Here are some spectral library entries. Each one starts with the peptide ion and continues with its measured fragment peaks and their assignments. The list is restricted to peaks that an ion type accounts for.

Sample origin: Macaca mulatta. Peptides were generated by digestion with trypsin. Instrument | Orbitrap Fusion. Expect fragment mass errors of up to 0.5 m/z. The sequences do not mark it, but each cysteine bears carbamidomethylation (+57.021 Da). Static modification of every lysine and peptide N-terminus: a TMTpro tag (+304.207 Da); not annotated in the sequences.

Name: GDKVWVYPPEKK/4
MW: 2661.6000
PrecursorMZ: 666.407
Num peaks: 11
451.3 20 y1
504.7 25 b4++
552.4 15 y8+++
597.8 41 b5++
603.9 100 y5++
647.3 54 b6++
685.4 50 y6++
728.8 71 b7++
734.9 38 y7++
738.4 20 b11+++
828.5 18 y8++
Reliability: 99%

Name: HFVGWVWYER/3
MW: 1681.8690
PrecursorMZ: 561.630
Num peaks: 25
295.2 23 b2++
344.7 24 b3++
373.2 21 b4++
414.3 5 a1
442.3 45 b1
443.2 5 b1 iso1
466.2 54 b5++
467.2 20 y3
515.8 72 b6++
589.3 20 b2
590.3 5 b2 iso1
608.8 12 b7++
653.3 100 y4
654.3 34 y4 iso1
688.4 8 b3
745.4 15 b4
746.4 5 b4 iso1
752.3 45 y5
753.4 18 y5 iso1
755.0 7 b9++
938.4 14 y6
939.4 7 y6 iso1
995.4 70 y7
996.4 37 y7 iso1
1094.5 6 y8
Reliability: 99%